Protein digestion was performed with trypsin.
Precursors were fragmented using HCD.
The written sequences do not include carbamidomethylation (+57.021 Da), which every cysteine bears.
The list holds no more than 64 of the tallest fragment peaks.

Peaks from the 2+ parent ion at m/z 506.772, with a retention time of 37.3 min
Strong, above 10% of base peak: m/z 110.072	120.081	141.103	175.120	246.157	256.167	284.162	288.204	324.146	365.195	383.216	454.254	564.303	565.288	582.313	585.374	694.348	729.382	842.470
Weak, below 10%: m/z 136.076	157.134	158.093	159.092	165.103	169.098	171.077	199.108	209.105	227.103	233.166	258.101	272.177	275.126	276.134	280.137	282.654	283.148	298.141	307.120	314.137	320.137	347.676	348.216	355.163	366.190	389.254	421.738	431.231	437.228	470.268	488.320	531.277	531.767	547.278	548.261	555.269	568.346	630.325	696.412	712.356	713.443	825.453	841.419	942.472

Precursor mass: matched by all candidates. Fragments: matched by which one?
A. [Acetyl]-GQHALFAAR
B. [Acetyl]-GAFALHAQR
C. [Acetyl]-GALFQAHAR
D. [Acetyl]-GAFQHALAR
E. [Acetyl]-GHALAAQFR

C

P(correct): 0.99
Peaks accounted for: y(1) at 175.120, y(2) at 246.157, y(3) at 383.216, y(4) at 454.254, y(5) at 582.313, y(6) at 729.382, y(6)^2 at 365.195, y(7) at 842.470, y(7)^2 at 421.738, b(2) at 171.077, b(3) at 284.162, b(4) at 431.231, b(6) at 630.325, y(1)-17 at 158.093, y(3)-17 at 366.190, y(4)-17 at 437.228, y(5)-17 at 565.288, y(5)-17^2 at 283.148, y(6)-17 at 712.356, a(3) at 256.167, int. AH at 209.105, int. FQ at 276.134, immonium H at 110.072, immonium F at 120.081
Looks chimeric with: APEQPVTLR (2+, m/z 505.79): b(2) at 169.098, y(2) at 288.204, b(3) at 298.141, y(3) at 389.254, y(4) at 488.320, y(5) at 585.374